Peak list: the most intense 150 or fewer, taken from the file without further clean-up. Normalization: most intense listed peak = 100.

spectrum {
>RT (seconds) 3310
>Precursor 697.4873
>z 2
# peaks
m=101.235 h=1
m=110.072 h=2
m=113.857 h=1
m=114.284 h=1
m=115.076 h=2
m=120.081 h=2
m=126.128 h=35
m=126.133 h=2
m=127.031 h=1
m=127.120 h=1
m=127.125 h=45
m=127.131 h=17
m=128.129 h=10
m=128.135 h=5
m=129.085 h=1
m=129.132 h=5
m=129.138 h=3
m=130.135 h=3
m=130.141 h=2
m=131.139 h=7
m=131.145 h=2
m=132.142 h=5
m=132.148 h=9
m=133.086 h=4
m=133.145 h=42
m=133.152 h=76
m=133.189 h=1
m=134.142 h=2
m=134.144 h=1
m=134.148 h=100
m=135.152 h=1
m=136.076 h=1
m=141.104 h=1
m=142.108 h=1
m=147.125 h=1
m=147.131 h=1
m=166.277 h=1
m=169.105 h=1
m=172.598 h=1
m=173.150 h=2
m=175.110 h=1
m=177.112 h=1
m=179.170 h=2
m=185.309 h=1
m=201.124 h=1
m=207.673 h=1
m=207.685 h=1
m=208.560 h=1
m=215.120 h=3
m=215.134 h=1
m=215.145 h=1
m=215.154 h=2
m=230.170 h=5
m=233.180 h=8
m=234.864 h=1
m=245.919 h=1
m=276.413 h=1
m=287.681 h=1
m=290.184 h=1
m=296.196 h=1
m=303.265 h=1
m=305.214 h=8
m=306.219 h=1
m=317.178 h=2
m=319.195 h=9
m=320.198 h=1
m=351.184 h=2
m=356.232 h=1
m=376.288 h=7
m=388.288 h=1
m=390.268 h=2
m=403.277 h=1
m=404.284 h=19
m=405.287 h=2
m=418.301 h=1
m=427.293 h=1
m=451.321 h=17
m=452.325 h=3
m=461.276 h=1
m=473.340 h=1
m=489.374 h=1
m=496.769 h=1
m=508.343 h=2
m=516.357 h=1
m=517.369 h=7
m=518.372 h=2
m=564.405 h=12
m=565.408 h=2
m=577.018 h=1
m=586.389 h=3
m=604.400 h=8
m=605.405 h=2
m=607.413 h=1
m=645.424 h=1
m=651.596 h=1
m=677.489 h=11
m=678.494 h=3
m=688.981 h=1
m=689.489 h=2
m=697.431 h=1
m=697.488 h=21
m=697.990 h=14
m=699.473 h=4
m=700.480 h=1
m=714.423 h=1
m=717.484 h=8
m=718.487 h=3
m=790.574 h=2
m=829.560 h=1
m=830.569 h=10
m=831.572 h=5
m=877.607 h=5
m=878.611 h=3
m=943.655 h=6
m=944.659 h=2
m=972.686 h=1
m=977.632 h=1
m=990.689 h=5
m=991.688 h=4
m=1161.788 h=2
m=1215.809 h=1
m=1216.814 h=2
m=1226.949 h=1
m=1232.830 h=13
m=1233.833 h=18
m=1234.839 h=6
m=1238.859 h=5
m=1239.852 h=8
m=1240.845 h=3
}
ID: (tmtpro)-VLSILLK(tmtpro) (highly likely)
PTMs: a TMTpro tag on the N-terminus and a TMTpro tag on K7; Formula: C54[13C]14H122N10[15N]4O15; Precursor mass error: +2.5 ppm; Matched intensity: 79%; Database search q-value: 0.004; Measured neutral mass: 1392.960 Da; Residues the ladder does not order: none
Peak identities:
134.15	tag reporter
133.15	tag reporter
127.13	tag reporter
133.15	tag reporter
126.13	tag reporter
697.49	parent++
404.28	b1
127.13	tag reporter
451.32	y1
697.99	parent++ isotope
564.41	y2
677.49	y3
830.57	b5
128.13	tag reporter
132.15	tag reporter
604.40	b3
305.21	cleaved tag
717.48	b4
517.37	b2
131.14	tag reporter
376.29	a1
943.66	b6
990.69	y6
877.61	y5
132.14	tag reporter
128.14	tag reporter
831.57	b5 isotope
129.13	tag reporter
991.69	y6 isotope
699.47	b4-H2O
718.49	b4 isotope
678.49	y3 isotope
130.14	tag reporter
452.33	y1 isotope
878.61	y5 isotope
129.14	tag reporter
586.39	b3-H2O
131.15	tag reporter
790.57	y4
565.41	y2 isotope
405.29	b1 isotope
134.14	tag reporter
518.37	b2 isotope
605.41	b3 isotope
126.13	tag reporter
130.14	tag reporter
944.66	b6 isotope
689.49	a4
134.14	tag reporter
306.22	cleaved tag isotope
427.29	LSIL internal
489.37	a2
135.15	tag reporter
972.69	y6-H2O
700.48	b4-H2O isotope
201.12	LS internal
127.12	tag reporter

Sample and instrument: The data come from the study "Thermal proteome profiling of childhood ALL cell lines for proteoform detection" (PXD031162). Source organism: Homo sapiens. Sample details: material: cells; health: childhood B cell precursor acute lymphoblastic leukemia; extract: soluble protein after heat treatment; fraction: 57. For digestion, trypsin was used. Mass spectrometer: Q Exactive HF. Fragmentation method: HCD.